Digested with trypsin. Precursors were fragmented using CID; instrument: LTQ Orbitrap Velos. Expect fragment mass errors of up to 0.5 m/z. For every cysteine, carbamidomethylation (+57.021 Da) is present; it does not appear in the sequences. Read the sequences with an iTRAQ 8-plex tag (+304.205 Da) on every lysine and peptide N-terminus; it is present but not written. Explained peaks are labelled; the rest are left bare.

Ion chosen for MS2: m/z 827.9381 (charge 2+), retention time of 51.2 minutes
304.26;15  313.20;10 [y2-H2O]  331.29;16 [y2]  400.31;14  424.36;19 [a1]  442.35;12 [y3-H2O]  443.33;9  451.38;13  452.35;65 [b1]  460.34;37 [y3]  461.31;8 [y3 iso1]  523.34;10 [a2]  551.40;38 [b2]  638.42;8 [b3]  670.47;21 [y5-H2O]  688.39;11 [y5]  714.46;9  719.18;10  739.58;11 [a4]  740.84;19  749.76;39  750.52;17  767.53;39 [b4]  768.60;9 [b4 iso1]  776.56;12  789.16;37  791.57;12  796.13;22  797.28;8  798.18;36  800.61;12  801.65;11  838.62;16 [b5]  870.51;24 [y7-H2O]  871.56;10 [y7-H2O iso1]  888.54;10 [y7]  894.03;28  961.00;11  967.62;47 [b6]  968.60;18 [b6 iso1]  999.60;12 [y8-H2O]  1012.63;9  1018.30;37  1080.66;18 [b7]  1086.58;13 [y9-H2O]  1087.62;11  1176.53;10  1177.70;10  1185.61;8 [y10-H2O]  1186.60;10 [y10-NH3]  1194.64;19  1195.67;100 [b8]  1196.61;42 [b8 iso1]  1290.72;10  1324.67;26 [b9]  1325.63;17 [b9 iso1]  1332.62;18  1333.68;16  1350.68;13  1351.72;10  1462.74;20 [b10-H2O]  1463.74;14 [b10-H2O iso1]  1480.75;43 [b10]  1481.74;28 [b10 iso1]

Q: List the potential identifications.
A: FVSEAELDERR (near certain)

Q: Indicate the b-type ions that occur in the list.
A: b1, b2, b3, b4, b5, b6, b7, b8, b9 and b10.

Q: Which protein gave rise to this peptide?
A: NEFA-interacting nuclear protein NIP30 (Psme3ip1, Q6AY90, Rattus norvegicus), residues 15 to 25; number of other genes with the same peptide: 1.

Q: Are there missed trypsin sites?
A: Total missed: 1 (after R10).